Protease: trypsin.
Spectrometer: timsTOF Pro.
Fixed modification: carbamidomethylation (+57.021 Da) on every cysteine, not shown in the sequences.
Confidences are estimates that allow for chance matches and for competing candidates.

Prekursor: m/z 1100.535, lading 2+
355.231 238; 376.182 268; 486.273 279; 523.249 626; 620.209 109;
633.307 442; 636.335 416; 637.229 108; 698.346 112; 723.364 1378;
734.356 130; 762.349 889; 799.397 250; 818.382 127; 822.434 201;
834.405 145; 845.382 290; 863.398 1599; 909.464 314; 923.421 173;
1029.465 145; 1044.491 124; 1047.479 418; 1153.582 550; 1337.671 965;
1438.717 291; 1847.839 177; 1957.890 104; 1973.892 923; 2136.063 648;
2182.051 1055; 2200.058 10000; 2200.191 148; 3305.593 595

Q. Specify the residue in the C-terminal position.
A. Lysine, written K.

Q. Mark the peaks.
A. 355.231 (b3), 376.182 (y3), 486.273 (b4), 523.249 (y4), 633.307 (b5), 636.335 (y5), 723.364 (y6), 734.356 (a6), 762.349 (b6), 799.397 (b7-CH4SO), 822.434 (y7), 845.382 (b7-H2O), 863.398 (b7), 909.464 (y8), 923.421 (y16++), 1029.465 (b9-H2O), 1047.479 (b9), 1153.582 (y10), 1337.671 (y12), 1438.717 (y13), 1973.892 (y17), 2200.058 (prec)

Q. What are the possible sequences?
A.
#1 LLQMM(ox)ETPSPFSVSLFNDK (prob. 0.95)

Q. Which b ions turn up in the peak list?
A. b3, b4, b5, b6, b7 and b9.